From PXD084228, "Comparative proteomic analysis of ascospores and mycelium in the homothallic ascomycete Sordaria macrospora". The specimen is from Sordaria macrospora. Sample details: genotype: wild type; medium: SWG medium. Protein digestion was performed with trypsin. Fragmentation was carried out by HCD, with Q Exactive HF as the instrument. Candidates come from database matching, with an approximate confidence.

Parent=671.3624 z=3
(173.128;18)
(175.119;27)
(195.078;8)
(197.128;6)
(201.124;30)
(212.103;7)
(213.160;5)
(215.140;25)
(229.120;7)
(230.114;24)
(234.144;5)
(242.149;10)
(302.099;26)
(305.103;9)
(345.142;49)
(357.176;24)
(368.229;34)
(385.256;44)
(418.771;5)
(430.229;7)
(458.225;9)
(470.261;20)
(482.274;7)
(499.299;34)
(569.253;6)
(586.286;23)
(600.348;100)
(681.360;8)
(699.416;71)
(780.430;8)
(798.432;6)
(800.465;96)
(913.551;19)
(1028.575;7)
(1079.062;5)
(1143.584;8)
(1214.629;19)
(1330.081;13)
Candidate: TQDIQLVADDLTVTNPIR
Confidence: near certain
Molecular formula: C86H146N24O31 | Calculated mass: 2011.0586 Da | Error: +3.4 ppm | Cleavages seen: 13 of 17 | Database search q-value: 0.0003 | Protein match: Enolase (SMACR_00379, A0A8S8ZQ61) | Residues: 314-331 | Species: Sordaria macrospora
Labelled peaks: 173.128 int. TV-CO, 175.119 y(1), 197.128 int. LT-H2O, 201.124 int. TV, 212.103 b(2)-H2O, 213.160 int. LV, 215.140 int. LT, 229.120 int. DI, 230.114 b(2), 242.149 int. IQ, 302.099 int. ADD, 345.142 b(3), 357.176 int. QDI, 368.229 y(3)-NH3, 385.256 y(3), 430.229 a(4), 458.225 b(4), 470.261 int. DIQL, 482.274 y(4)-NH3, 499.299 y(4), 569.253 b(5)-NH3, 586.286 b(5), 600.348 y(5), 681.360 b(6)-H2O, 699.416 y(6), 780.430 b(7)-H2O, 798.432 b(7), 800.465 y(7), 913.551 y(8), 1028.575 y(9), 1214.629 y(11)